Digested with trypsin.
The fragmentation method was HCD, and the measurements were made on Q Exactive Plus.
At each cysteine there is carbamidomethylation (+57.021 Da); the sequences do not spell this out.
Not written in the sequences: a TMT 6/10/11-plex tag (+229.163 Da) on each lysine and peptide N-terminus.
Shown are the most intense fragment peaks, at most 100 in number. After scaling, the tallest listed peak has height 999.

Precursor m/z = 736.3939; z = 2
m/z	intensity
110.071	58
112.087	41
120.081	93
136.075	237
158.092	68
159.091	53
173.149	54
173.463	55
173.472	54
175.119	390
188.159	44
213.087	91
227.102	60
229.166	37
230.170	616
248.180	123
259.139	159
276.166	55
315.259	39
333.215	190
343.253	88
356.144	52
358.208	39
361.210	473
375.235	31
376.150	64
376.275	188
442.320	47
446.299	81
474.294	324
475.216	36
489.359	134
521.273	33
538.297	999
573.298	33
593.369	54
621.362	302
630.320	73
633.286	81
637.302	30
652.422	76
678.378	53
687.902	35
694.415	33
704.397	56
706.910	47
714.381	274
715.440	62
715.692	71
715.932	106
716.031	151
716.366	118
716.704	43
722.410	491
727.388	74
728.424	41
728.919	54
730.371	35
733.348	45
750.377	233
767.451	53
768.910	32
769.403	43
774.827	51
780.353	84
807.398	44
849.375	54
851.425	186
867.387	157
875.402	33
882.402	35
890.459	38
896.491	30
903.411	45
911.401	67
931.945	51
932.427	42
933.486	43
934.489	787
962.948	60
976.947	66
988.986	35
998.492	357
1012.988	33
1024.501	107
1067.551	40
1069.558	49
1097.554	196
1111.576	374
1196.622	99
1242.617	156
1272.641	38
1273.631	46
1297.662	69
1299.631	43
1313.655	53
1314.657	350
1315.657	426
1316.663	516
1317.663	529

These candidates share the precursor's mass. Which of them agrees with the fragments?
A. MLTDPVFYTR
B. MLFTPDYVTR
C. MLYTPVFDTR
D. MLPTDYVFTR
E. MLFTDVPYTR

The answer is MLFTPDYVTR, option B. The b and y ion matches total 8 for A, 16 for B, 8 for C, 8 for D and 12 for E.

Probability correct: 0.99
Matched peaks: 175.119 [y1] | 276.166 [y2] | 375.235 [y3] | 538.297 [y4] | 750.377 [y6] | 851.425 [y7] | 998.492 [y8] | 1111.576 [y9] | 361.210 [b1] | 474.294 [b2] | 621.362 [b3] | 722.410 [b4] | 934.489 [b6] | 1097.554 [b7] | 1196.622 [b8] | 1297.662 [b9] | 158.092 [y1-NH3] | 259.139 [y2-NH3] | 358.208 [y3-NH3] | 521.273 [y4-NH3] | 733.348 [y6-NH3] | 704.397 [b4-H2O] | 333.215 [a1] | 446.299 [a2] | 593.369 [a3] | 694.415 [a4] | 1069.558 [a7] | 727.388 [parent-H2O++] | 213.087 [PD internal] | 376.150 [PDY internal] | 475.216 [PDYV internal] | 112.087 [R-NH3 immonium] | 120.081 [F immonium] | 136.075 [Y immonium] | 230.170 [whole tag]